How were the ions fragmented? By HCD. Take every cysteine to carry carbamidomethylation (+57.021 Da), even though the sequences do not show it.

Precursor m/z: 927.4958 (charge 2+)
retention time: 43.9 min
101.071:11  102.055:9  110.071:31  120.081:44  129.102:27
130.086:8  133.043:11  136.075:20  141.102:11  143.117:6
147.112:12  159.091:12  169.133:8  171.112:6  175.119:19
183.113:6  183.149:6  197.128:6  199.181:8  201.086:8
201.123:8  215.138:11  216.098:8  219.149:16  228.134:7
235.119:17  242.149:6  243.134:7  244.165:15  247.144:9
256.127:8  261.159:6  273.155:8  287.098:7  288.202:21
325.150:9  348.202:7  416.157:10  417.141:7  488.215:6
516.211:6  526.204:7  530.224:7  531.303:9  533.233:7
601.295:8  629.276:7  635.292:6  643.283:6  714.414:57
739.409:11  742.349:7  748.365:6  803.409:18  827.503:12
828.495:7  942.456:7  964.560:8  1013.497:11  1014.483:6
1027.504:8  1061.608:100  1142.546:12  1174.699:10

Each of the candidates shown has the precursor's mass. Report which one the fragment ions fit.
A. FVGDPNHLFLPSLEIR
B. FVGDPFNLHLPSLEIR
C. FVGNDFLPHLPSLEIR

C, namely FVGNDFLPHLPSLEIR.

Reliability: almost certain, 99%
Explained peaks: {"102.06": "E immonium", "110.07": "H immonium", "120.08": "F immonium", "175.12": "y1", "183.11": "internal SL-H2O", "201.12": "internal SL", "215.14": "internal LE-CO", "219.15": "a2", "235.12": "internal PH", "243.13": "internal LE", "247.14": "b2", "261.16": "internal FL", "287.10": "internal GND", "288.20": "y2", "348.20": "internal LPH", "516.21": "b5-NH3", "531.30": "y9++", "533.23": "b5", "714.41": "y6", "827.50": "y7", "964.56": "y8", "1027.50": "b9", "1061.61": "y9", "1174.70": "y10"}